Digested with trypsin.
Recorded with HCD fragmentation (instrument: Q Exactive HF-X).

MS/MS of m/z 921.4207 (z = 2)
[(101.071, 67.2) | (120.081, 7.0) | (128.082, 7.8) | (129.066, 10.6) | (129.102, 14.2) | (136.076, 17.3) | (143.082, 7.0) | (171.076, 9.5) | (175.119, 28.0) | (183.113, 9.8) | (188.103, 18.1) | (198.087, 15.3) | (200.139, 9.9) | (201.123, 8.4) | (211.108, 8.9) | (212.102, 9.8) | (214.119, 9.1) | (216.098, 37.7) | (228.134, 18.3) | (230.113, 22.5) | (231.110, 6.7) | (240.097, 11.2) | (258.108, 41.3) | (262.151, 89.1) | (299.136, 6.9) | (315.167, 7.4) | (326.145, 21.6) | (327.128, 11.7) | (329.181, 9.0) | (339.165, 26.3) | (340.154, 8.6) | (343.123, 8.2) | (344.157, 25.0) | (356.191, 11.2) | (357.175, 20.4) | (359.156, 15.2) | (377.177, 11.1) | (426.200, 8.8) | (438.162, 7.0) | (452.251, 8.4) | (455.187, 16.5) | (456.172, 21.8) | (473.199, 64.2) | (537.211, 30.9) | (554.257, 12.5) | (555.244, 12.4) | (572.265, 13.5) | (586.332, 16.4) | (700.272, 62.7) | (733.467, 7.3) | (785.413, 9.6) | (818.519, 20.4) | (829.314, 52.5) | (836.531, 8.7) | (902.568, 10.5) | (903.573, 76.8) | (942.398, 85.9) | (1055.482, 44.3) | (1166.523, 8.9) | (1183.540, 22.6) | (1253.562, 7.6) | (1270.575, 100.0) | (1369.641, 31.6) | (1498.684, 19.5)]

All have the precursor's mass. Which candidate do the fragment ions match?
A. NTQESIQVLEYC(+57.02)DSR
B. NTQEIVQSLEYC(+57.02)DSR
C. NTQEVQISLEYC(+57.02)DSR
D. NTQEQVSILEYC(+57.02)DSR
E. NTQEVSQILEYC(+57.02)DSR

Option: E; peptide: NTQEVSQILEYC(+57.02)DSR.

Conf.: 99%
Fragment ions:
imm Q: 101.07
imm Y: 136.08
y1: 175.12
a2: 188.10
b2-18: 198.09
internal-TQ-18: 212.10
b2: 216.10
internal-TQ: 230.11
internal-QE-18: 240.10
internal-QE: 258.11
y2: 262.15
internal-VSQ: 315.17
b3-18: 326.15
b3-17: 327.13
internal-SQI: 329.18
internal-QEV-18: 339.17
b3: 344.16
internal-QEV: 357.18
internal-TQE: 359.16
y3: 377.18
b4-18: 455.19
b4-17: 456.17
b4: 473.20
y4: 537.21
b5-18: 554.26
b5-17: 555.24
b5: 572.27
y5: 700.27
y6: 829.31
y7: 942.40
y8: 1055.48
y9-17: 1166.52
y9: 1183.54
y10: 1270.58
y11: 1369.64
y12: 1498.68